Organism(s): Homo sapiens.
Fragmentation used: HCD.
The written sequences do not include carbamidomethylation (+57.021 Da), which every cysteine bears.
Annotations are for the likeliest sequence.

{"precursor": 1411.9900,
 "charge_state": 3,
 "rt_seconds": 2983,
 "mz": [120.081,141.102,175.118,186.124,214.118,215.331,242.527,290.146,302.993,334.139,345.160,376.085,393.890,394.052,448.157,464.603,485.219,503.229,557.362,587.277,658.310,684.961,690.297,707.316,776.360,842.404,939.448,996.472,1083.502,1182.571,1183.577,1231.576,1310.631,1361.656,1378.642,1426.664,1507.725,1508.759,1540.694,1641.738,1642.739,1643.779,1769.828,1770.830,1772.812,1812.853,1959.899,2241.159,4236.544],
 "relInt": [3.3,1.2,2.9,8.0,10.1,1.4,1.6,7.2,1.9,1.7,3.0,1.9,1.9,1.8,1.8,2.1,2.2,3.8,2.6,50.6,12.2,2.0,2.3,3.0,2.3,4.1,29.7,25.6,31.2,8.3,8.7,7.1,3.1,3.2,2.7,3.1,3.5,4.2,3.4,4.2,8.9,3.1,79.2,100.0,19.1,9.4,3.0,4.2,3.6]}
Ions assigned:
175.118	y1 +R
290.146	y2 +D
587.277	y5 +PAE
658.310	y6 +A
842.404	y8 +PS
939.448	y9 +P
996.472	y10 +G
1083.502	y11 +S
1182.571	y12 +V
1310.631	y13 +Q
1540.694	y15 +DD
1641.738	y16 +T
1642.739	y31-H2O 2+
1231.576	b22-H2O 2+
334.139	int. AFD
345.160	int. NVM
120.081	immonium F
1183.577	y12 isotope
Best hit: [Acetyl]-MSAFDPLKNQDEINKNVMSAFGLTDDQVSGPPSAPAEDR, 0.85
Modifications: acetylation on the N-terminus; Elemental formula: C180H281N49O65S2; Theoretical neutral mass: 4232.9631 Da; Backbone bonds with an ion: 12 of 38; Protein match: Protein TFG (TFG, Q92734); Position in protein: 165-203; Organism: Homo sapiens; Measured neutral mass: 4232.948 Da; Residues the ladder does not order: M1-L23, P32-S33, P35-E37